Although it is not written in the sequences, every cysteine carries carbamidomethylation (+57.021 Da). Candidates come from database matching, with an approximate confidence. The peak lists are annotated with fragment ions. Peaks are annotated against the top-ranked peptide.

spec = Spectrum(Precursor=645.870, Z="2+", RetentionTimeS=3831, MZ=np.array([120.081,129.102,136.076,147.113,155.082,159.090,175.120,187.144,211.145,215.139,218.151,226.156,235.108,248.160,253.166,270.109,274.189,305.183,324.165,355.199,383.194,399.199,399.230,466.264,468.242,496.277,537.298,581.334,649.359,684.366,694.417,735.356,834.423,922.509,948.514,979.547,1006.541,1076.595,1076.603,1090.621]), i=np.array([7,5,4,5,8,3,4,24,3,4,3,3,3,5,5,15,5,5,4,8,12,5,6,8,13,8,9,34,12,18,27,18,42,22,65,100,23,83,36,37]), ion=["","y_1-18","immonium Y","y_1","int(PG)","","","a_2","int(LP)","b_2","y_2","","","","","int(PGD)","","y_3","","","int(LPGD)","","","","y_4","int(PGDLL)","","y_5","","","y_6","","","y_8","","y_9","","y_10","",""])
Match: TLPGDLLLYSAK
P(correct): 0.99
Mods: none
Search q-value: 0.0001
Protein's organism: Chlamydomonas reinhardtii
Precursor neutral mass: 1289.725 Da

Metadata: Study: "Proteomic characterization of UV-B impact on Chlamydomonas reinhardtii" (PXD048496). Derived from Chlamydomonas reinhardtii. Recorded for this sample: material: cells, membrane-enriched pellet; treatment: UV-B; time: 16 h; medium: High Salt Medium. The digestion used trypsin. Spectrometer: Q Exactive HF.